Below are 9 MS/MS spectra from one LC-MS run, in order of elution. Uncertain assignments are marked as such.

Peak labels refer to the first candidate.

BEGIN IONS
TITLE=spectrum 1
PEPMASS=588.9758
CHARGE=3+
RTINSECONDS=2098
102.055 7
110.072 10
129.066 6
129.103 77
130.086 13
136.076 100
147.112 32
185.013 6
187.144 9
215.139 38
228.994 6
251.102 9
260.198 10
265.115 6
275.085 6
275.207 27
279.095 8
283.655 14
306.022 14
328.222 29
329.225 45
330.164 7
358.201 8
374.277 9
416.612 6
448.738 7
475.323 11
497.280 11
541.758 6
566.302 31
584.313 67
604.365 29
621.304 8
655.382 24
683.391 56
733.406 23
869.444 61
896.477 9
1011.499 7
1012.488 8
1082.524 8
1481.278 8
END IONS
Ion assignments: 147.112 y_1, 275.207 y_2, 374.277 y_3, 475.323 y_4, 604.365 y_5, 733.406 y_6, 896.477 y_7, 448.738 y_7²⁺, 1011.499 y_8, 1082.524 y_9, 497.280 b_4, 584.313 b_5, 869.444 b_8, 129.103 y_1-H2O, 130.086 y_1-NH3, 358.201 y_6-H2O²⁺, 566.302 b_5-H2O, 283.655 b_5-H2O²⁺, 251.102 internal DY-CO, 279.095 internal DY, 330.164 internal ETV, 102.055 Imm-E, 136.076 Imm-Y
Assignment: [Acetyl]-VRQASVADYEETVKK
How sure: fairly confident, 85%
Theoretical neutral mass: 1763.9054 Da
Share of listed intensity explained: 66%
Protein's organism: Homo sapiens
Stretches of unproven order: V1-A4

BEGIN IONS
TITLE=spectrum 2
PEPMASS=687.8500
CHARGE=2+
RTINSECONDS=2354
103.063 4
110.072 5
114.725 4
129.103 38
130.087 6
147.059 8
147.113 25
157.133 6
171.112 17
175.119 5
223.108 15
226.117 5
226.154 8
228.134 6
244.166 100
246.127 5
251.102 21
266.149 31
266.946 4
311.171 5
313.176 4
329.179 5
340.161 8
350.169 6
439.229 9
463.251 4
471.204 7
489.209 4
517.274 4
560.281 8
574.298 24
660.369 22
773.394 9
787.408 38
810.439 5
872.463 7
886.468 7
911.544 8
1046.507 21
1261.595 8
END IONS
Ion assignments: 147.113 y_1, 244.166 y_2, 517.274 y_4, 574.298 y_5, 787.408 y_7, 886.468 y_8, 1046.507 y_9, 1261.595 y_12, 171.112 b_2, 228.134 b_3, 329.179 b_4, 489.209 b_5, 129.103 y_1-H2O, 130.087 y_1-NH3, 226.154 y_2-H2O, 311.171 b_4-H2O, 471.204 b_5-H2O
Assignment: LGGTC[Carbamidomethyl]VNVGC[Propionamide]VPK
How sure: leaning, 75%

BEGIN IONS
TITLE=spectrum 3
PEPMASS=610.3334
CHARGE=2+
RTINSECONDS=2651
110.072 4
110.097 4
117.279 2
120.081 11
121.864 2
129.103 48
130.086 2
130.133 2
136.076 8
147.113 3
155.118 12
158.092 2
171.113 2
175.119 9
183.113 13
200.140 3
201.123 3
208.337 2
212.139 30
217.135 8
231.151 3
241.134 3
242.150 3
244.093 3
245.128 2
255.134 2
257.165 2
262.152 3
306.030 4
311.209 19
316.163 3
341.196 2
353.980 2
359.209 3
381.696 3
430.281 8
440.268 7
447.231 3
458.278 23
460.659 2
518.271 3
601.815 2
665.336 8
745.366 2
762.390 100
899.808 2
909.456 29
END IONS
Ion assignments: 175.119 y_1, 262.152 y_2, 447.231 y_4, 518.271 y_5, 665.336 y_6, 762.390 y_7, 381.696 y_7²⁺, 909.456 y_8, 183.113 b_2, 311.209 b_3, 458.278 b_4, 158.092 y_1-NH3, 245.128 y_2-NH3, 745.366 y_7-NH3, 440.268 b_4-H2O, 155.118 a_2, 430.281 a_4, 601.815 prec-NH3²⁺, 316.163 internal PFA, 120.081 Imm-F
Assignment: [Delta:H(2)C(2)]-VGKFPFAANSR
How sure: fairly confident, 90%
Theoretical neutral mass: 1218.6509 Da
Share of listed intensity explained: 63%
Protein's organism: Homo sapiens
Stretches of unproven order: V1-G2, A8-N9

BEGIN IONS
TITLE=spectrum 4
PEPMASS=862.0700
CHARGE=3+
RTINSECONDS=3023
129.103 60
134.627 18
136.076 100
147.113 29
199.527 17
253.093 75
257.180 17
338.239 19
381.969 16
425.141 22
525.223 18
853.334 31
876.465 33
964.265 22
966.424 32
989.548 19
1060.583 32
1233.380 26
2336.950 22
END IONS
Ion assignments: 147.113 y_1, 876.465 y_8, 989.548 y_9, 1060.583 y_10, 253.093 b_2, 425.141 b_4, 853.334 b_8, 966.424 b_9, 129.103 y_1-H2O, 136.076 Imm-Y
Assignment: DHGDVSNQLYAC[Carbamidomethyl]YAIGKDVQAMK picked at isotope +1
How sure: fairly confident, 90%
Theoretical neutral mass: 2582.1894 Da
Share of listed intensity explained: 71%
Protein's organism: Homo sapiens
Stretches of unproven order: D1-H2, G3-D4, V5-Q8, Y10-Y13, G16-M22

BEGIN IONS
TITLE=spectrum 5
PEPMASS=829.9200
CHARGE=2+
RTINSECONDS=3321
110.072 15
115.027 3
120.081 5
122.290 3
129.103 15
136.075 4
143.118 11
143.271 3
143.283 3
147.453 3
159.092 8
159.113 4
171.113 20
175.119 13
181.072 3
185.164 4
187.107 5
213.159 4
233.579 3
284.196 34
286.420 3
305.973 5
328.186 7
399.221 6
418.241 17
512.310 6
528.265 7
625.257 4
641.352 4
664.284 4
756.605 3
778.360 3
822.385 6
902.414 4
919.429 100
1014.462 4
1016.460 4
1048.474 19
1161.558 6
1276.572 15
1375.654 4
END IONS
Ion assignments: 175.119 y_1, 822.385 y_7, 919.429 y_8, 1048.474 y_9, 1161.558 y_10, 1375.654 y_12, 171.113 b_2, 284.196 b_3, 143.118 a_2, 159.113 internal SV-CO, 185.164 internal VL-CO, 187.107 internal SV, 213.159 internal VL, 328.186 internal LVD
Assignment: AVLVDLEPGTM[Carbamidomethyl]DSVR
How sure: doubtful, 25%
Could also be: AVLVDLEPGTMD[Carbamidomethyl]SVR (doubtful, 15%)
Too few site-determining ions to place the modification firmly.

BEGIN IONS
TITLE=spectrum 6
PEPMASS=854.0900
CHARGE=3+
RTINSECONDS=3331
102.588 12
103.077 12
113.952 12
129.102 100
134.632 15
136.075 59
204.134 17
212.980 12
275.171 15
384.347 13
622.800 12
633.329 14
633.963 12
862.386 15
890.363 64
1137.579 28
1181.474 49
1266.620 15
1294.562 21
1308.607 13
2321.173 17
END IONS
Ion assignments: 204.134 y_2, 275.171 y_3, 1137.579 y_10, 633.329 y_11²⁺, 129.102 y_1-H2O, 136.075 Imm-Y
Assignment: SRAEAEAWYQTKYEELQVTAGK picked at isotope +2
How sure: tentative, 50%
Could also be: SRAEAEAWYQ[Deamidated]TKYEELQVTAGK picked at isotope +1 (doubtful, 10%)
Either deamidation, or the instrument picked a heavier isotope.

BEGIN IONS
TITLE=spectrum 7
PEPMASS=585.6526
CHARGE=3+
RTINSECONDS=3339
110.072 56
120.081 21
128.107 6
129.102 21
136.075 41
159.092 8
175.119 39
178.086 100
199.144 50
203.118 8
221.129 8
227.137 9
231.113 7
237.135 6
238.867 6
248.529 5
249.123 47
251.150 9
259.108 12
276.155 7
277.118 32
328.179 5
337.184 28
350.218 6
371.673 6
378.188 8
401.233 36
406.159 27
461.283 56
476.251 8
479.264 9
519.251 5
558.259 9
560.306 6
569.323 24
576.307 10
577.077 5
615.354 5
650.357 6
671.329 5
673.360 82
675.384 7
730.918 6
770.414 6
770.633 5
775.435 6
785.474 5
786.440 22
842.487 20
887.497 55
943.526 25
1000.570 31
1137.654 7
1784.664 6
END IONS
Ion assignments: 175.119 y_1, 461.283 y_4, 576.307 y_5, 673.360 y_6, 337.184 y_6²⁺, 786.440 y_7, 887.497 y_8, 1000.570 y_9, 569.323 y_10²⁺, 775.435 y_14²⁺, 277.118 b_2, 406.159 b_3, 519.251 b_4, 378.188 b_6²⁺, 328.179 y_6-H2O²⁺, 730.918 y_13-H2O²⁺, 259.108 b_2-H2O, 476.251 b_8-H2O²⁺, 178.086 a_1, 249.123 a_2, 237.135 internal VH, 251.150 internal HL, 350.218 internal IVH, 110.072 Imm-H, 136.075 Imm-Y
Assignment: [Acetyl]-YAEIVHLTLPDGTKR
How sure: fairly confident, 90%
Theoretical neutral mass: 1753.9363 Da
Share of listed intensity explained: 69%
Protein's organism: Homo sapiens
Stretches of unproven order: G12-K14

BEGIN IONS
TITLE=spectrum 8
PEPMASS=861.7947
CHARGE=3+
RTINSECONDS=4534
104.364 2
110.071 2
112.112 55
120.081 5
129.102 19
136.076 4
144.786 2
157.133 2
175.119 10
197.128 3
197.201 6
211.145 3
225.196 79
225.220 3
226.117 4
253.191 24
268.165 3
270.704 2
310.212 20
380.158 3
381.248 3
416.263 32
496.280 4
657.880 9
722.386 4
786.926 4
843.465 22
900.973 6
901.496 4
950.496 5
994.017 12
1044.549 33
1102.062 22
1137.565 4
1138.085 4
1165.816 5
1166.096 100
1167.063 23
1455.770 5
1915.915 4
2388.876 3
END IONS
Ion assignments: 175.119 y_1, 416.263 y_4, 901.496 y_9, 657.880 y_13²⁺, 722.386 y_14²⁺, 786.926 y_15²⁺, 843.465 y_16²⁺, 900.973 y_17²⁺, 950.496 y_18²⁺, 994.017 y_19²⁺, 1044.549 y_20²⁺, 1102.062 y_21²⁺, 1137.565 y_22²⁺, 1166.096 y_23²⁺, 253.191 b_2, 310.212 b_3, 381.248 b_4, 496.280 b_5, 112.112 a_1, 225.196 a_2
Assignment: [Delta:H(2)C(2)]-ILGADTSVDLEETGRVLSIGDGIAR
How sure: leaning, 80%

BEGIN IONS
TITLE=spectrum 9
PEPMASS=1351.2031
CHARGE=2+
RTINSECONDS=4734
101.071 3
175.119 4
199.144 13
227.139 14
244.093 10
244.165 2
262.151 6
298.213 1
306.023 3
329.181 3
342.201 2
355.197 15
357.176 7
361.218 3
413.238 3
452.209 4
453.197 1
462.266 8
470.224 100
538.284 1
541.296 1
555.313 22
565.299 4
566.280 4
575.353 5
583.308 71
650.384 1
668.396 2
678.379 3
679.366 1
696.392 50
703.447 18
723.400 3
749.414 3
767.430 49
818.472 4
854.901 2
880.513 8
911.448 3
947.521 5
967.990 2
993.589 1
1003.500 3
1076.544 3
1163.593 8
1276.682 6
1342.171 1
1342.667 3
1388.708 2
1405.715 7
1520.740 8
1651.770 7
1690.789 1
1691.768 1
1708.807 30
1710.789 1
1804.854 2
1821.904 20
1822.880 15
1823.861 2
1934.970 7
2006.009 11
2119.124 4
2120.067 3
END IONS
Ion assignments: 175.119 y_1, 262.151 y_2, 361.218 y_3, 462.266 y_4, 575.353 y_5, 703.447 y_6, 818.472 y_7, 947.521 y_8, 1163.593 y_10, 1276.682 y_11, 1405.715 y_12, 1520.740 y_13, 1651.770 y_14, 1708.807 y_15, 854.901 y_15²⁺, 1821.904 y_16, 911.448 y_16²⁺, 1934.970 y_17, 967.990 y_17²⁺, 2006.009 y_18, 1003.500 y_18²⁺, 227.139 b_2, 355.197 b_3, 470.224 b_4, 583.308 b_5, 696.392 b_6, 767.430 b_7, 880.513 b_8, 993.589 b_9, 1690.789 y_15-H2O, 1691.768 y_15-NH3, 1804.854 y_16-NH3, 452.209 b_4-H2O, 453.197 b_4-NH3, 565.299 b_5-H2O, 566.280 b_5-NH3, 678.379 b_6-H2O, 679.366 b_6-NH3, 749.414 b_7-H2O, 199.144 a_2, 555.313 a_5, 668.396 a_6, 244.093 internal QD, 298.213 internal IIA, 342.201 internal DII, 357.176 internal LQD, 413.238 internal DIIA, 101.071 Imm-Q
Assignment: [Delta:H(2)C(2)]-SLQDIIAILGMDELSEEDKLTVSR
How sure: fairly confident, 90%
Theoretical neutral mass: 2700.3892 Da
Share of listed intensity explained: 92%
Protein's organism: Homo sapiens
Stretches of unproven order: S1-L2, S15-E16

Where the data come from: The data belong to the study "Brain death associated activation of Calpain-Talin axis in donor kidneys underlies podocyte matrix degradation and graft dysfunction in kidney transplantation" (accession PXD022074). Biological source: Homo sapiens. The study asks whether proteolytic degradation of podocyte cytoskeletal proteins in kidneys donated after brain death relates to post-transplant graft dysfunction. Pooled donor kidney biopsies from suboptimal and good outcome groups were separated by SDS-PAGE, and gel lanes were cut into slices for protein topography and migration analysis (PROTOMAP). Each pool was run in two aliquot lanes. Digestion protease: trypsin. Which instrument? Q Exactive HF.